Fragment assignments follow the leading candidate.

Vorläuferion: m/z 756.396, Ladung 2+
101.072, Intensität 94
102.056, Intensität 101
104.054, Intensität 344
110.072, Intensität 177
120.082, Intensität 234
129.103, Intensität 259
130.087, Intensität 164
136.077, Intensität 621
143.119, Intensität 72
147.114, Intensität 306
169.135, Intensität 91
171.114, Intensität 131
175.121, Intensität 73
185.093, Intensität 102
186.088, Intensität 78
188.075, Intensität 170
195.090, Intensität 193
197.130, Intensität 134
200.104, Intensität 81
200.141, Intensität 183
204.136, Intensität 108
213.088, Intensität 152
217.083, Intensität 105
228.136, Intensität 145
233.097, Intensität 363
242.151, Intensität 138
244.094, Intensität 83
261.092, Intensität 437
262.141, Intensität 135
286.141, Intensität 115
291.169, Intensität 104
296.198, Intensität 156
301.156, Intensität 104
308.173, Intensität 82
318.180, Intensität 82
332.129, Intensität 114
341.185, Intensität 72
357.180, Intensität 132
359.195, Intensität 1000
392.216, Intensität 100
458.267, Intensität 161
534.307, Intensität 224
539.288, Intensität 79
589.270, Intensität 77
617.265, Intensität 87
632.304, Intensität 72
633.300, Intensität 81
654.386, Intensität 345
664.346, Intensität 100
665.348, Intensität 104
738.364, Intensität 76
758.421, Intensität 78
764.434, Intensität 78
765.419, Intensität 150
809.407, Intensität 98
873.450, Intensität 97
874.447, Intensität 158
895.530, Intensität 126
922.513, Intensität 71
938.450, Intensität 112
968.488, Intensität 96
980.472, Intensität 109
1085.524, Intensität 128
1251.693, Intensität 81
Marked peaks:
mz,ion
101.072,imm(Q)
102.056,imm(E)
104.054,imm(M)
129.103,y(1)-H2O+
130.087,y(1)-NH3+
147.114,y(1)+
233.097,a(2)+
244.094,internal ADG
261.092,b(2)+
262.141,y(2)+
286.141,internal DGL
296.198,internal PVV
332.129,b(3)+
341.185,y(3)-H2O+
357.180,internal ADGL
359.195,y(3)+
458.267,y(4)+
589.270,a(6)+
617.265,b(6)+
654.386,y(6)+
764.434,y(7)-H2O+
765.419,y(7)-NH3+
895.530,y(8)+
1251.693,y(12)+
Suggested sequence: MEADGLIQPVVPDK
Conf.: 99%
Formula: C66H110N16O22S; Theoretical neutral mass: 1510.7701 Da; Observed mass: 1510.777 Da; Order taken from the database: M1-E2, D4-L6, I7-Q8, P9-V10

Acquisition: The sample material stems from Candida albicans. The sample: material: isolated mitochondria; extract: FASP trypsin digest. The proteins were cleaved with trypsin. MS instrument: LTQ Orbitrap Elite | fragmentation: HCD.